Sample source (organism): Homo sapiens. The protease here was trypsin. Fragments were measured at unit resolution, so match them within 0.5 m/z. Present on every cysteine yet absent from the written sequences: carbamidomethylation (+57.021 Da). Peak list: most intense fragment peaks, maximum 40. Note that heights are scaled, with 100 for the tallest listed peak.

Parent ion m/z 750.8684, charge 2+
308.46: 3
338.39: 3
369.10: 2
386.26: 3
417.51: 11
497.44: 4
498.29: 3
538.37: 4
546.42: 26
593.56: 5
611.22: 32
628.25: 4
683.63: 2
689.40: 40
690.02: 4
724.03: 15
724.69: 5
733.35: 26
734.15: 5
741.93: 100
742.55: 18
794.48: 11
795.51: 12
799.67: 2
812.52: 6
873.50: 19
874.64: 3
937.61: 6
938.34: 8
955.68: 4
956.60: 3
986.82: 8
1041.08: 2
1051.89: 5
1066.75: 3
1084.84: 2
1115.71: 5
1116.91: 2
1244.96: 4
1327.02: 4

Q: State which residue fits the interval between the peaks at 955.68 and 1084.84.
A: Taking the difference yields 129.16, in agreement with glutamate (E), residue mass 129.04.

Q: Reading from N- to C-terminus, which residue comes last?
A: Residue: arginine (R).

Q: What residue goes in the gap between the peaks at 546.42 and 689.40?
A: The step is 142.98; glutamate (E) with methylation has residue mass 143.06 and matches it.

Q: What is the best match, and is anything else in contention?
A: QQEELLAE[Methyl]ENQR - 90%

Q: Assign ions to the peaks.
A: 741.93 (parent-H2O^2), 689.40 (y5), 611.22 (b5-NH3), 546.42 (y4), 873.50 (y7), 795.51 (b7-NH3), 794.48 (b7-H2O), 417.51 (y3), 986.82 (y8), 937.61 (b8-H2O), 812.52 (b7), 724.69 (b6-NH3), 1115.71 (y9), 628.25 (b5), 955.68 (b8), 497.44 (b4-H2O), 874.64 (y7 13C), 1066.75 (b9-H2O), 956.60 (b8 13C), 386.26 (b3), 1084.84 (b9), 1116.91 (y9 13C), 369.10 (b3-NH3)

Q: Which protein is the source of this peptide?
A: Plectin (PLEC, Q15149), residues 2719 to 2730.

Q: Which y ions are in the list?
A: y3, y4, y5, y7, y8 and y9.

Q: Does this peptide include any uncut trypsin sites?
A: No missed sites.